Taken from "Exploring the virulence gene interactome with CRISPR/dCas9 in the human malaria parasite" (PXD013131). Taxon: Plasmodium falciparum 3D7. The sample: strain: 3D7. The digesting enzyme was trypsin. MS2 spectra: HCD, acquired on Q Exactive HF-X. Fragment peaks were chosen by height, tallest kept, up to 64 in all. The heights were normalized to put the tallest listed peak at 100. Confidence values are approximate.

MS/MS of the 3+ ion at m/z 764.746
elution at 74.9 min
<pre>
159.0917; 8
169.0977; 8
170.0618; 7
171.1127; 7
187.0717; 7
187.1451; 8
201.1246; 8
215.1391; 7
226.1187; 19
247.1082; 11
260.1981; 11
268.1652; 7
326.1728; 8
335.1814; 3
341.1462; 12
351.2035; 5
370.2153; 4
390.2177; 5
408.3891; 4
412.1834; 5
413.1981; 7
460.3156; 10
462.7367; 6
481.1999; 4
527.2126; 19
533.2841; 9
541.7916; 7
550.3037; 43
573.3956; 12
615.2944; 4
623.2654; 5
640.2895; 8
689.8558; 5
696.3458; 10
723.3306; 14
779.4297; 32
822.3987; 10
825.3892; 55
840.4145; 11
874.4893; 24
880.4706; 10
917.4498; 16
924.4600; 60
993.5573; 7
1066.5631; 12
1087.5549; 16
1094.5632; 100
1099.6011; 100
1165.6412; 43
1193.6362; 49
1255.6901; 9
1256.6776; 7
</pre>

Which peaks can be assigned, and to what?
y2 (260.1981); y4 (460.3156); y5 (573.3956); y8 (874.4893); y10 (1099.6011); y10^2 (550.3037); y12 (1255.6901); y16^2 (880.4706); b3 (370.2153); b4 (533.2841); b5 (696.3458); b6 (825.3892); b6^2 (413.1981); b7 (924.4600); b7^2 (462.7367); b9 (1094.5632); b10 (1193.6362); y10-NH3^2 (541.7916); a9 (1066.5631); a10 (1165.6412); LG internal (171.1127); DA internal (187.0717); LT-CO internal (187.1451); TV internal (201.1246); LT internal (215.1391); PQ internal (226.1187); PQD internal (341.1462); PQDA internal (412.1834); PQDAD internal (527.2126); PQDADL internal (640.2895)

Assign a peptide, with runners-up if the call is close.
RVNYYEVLGVPQDADLTVIK
Confidence in the match: secure, 99%
Alternatives: none in contention

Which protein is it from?
Heat shock protein DNAJ homologue Pfj4 (PF3D7_1211400, Q7KQK3), residues 4 to 23.

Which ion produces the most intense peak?
mz=1099.6011; ion=y10; description=the last 10 residues (PQDADLTVIK), charge 1+

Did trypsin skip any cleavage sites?
After R1; 1 in total.